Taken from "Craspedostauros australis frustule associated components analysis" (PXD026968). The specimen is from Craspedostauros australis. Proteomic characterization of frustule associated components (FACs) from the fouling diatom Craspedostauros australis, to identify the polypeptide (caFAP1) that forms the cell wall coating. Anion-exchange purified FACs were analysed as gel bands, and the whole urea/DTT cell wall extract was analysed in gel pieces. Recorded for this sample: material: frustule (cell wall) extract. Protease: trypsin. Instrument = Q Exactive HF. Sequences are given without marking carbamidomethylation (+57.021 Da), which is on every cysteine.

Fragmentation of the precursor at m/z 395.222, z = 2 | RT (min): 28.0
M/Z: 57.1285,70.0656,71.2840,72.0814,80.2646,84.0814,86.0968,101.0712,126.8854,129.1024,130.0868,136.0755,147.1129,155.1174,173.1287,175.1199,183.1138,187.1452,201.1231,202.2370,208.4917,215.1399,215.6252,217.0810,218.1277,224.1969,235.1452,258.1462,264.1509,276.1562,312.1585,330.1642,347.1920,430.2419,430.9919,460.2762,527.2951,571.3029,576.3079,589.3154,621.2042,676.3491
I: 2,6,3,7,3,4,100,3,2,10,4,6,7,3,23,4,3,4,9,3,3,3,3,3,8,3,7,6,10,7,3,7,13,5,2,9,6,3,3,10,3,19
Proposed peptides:
1) LSEIAEK, 0.99
Backbone bonds with an ion: 6 of 6 | Protein match: Uncharacterized protein (CAUS1442_LOCUS904, A0A7R9ZJ84) | Organism: Craspedostauros australis | Measured neutral mass: 788.429 Da
Assignments:
- 147.1129: y1
- 276.1562: y2
- 347.1920: y3
- 460.2762: y4
- 589.3154: y5
- 676.3491: y6
- 201.1231: b2
- 330.1642: b3
- 129.1024: y1-H2O
- 130.0868: y1-NH3
- 258.1462: y2-H2O
- 571.3029: y5-H2O
- 183.1138: b2-H2O
- 312.1585: b3-H2O
- 173.1287: a2
- 217.0810: internal SE
- 84.0814: imm. K-NH3
- 86.0968: imm. L/I